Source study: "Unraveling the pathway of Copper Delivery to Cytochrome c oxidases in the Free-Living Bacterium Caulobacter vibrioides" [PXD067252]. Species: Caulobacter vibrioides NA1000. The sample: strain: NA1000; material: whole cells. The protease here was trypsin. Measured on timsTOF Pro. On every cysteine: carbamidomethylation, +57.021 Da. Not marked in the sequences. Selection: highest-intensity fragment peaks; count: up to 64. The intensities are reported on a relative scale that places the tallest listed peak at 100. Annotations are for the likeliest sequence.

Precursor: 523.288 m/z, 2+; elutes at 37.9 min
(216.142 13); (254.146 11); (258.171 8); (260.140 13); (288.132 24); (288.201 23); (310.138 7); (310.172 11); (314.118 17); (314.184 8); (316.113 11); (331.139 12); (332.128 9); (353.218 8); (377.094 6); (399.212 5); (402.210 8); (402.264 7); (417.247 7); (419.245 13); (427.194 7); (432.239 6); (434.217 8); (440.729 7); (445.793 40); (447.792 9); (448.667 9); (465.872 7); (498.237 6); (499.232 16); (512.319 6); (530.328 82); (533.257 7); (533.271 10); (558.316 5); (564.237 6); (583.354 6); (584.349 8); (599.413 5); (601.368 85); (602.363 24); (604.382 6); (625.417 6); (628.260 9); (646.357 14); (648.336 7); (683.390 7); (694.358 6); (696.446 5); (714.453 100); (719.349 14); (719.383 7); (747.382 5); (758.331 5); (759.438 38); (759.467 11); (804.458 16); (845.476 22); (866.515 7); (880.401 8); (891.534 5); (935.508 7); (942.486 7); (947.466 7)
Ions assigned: 288.201 y2 +IR, 417.247 y3 +E, 530.328 y4 +L, 601.368 y5 +A, 714.453 y6 +I, 332.128 b3 +EAM, 512.319 y4-H2O, 583.354 y5-H2O, 696.446 y6-H2O, 314.118 b3-H2O, 498.237 b5-H2O
Matches:
1. EAMIALEIR (0.99)
Modified residues: none; Monoisotopic mass: 1044.5638 Da; Intensity explained: 39%; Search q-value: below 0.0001; Taxon: Caulobacter vibrioides; Neutral mass: 1044.561 Da; Residues the ladder does not order: E1-M3, I8-R9